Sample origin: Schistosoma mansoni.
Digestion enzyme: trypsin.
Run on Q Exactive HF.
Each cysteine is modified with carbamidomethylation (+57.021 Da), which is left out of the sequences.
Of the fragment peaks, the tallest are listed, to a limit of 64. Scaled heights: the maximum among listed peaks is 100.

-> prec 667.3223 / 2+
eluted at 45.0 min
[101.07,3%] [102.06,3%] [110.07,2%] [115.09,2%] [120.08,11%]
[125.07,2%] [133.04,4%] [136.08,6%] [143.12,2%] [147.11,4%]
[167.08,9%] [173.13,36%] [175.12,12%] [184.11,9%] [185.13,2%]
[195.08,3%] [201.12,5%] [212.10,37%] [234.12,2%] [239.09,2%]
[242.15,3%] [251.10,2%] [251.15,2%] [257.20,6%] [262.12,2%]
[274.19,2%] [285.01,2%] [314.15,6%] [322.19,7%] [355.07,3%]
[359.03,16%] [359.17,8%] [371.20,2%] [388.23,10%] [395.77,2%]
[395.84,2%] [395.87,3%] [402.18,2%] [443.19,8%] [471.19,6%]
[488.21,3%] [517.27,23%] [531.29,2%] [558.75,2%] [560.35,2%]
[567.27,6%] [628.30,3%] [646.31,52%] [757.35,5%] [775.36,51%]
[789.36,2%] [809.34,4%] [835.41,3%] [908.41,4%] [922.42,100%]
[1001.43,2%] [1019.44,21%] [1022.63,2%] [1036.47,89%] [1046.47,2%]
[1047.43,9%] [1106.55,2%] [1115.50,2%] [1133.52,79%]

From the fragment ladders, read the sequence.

Precursor neutral mass is 1332.630 Da (m/z 667.3223, charge state 2+).

y ladder, read from the C-terminal end, beginning with water plus a proton (19.018):
y1 175.12: +156.10 = R
y2 274.19: +99.07 = V
y3 388.23: +114.04 = N
y4 517.27: +129.04 = E
y5 646.31: +129.04 = E
y6 775.36: +129.05 = E
y7 922.42: +147.06 = F
y8 1036.47: +114.05 = N
y9 1133.52: +97.05 = P
MH+ - last y ion: 200.12 = a gap (could be L/I + S, or T + V, in either order)

These steps get as far as [200.12 Da]PNFEEENVR, leaving the gaps open.

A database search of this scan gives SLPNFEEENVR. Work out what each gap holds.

Gap 200.12 -> SL (200.116)
Total: 1332.631 Da calculated, 1332.630 Da from the precursor.

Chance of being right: 99%
Peaks accounted for: y1 = 175.12 | y2 = 274.19 | y3 = 388.23 | y4 = 517.27 | y5 = 646.31 | y6 = 775.36 | y7 = 922.42 | y8 = 1036.47 | y9 = 1133.52 | y9++ = 567.27 | b2 = 201.12 | y3-NH3 = 371.20 | y5-H2O = 628.30 | y6-H2O = 757.35 | y8-NH3 = 1019.44 | y9-H2O = 1115.50 | y9-NH3++ = 558.75 | a2 = 173.13 | int(PN-CO) = 184.11 | int(PN) = 212.10 | int(NF-CO) = 234.12 | int(NF) = 262.12 | int(PNF) = 359.17 | int(PNFE) = 488.21 | imm. E = 102.06 | imm. F = 120.08